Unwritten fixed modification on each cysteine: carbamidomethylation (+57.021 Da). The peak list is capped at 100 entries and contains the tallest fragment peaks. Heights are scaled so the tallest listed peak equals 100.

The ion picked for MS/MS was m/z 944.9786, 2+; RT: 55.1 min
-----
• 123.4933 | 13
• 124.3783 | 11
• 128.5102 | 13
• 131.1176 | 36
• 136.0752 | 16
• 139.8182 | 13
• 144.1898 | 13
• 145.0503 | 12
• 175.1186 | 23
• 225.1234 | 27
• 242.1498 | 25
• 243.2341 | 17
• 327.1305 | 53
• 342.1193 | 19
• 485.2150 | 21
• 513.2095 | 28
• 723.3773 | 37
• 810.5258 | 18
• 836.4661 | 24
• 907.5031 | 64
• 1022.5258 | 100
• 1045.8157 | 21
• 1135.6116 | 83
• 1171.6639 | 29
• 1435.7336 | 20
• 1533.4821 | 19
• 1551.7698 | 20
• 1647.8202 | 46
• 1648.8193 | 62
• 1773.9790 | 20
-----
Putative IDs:
  LQPDNWLDAIYSNALR	0.50
  LQPDNWIDAIYSNALR	0.50
These differ only by I and L, which have the same mass.
Interpreted peaks, taking the likeliest candidate: immonium Y at 136.0752, y1 at 175.1186, b2-17 at 225.1234, b2 at 242.1498, internal PDN at 327.1305, internal PDNW at 513.2095, y6 at 723.3773, y7 at 836.4661, y8 at 907.5031, y9 at 1022.5258, y10 at 1135.6116, y12 at 1435.7336, y14 at 1647.8202, y14 iso1 at 1648.8193

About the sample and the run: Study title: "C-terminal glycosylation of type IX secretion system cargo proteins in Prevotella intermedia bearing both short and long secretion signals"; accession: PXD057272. Organism(s): Prevotella intermedia ATCC 25611 = DSM 20706. The protease here was trypsin. These spectra were measured on Orbitrap Fusion Lumos.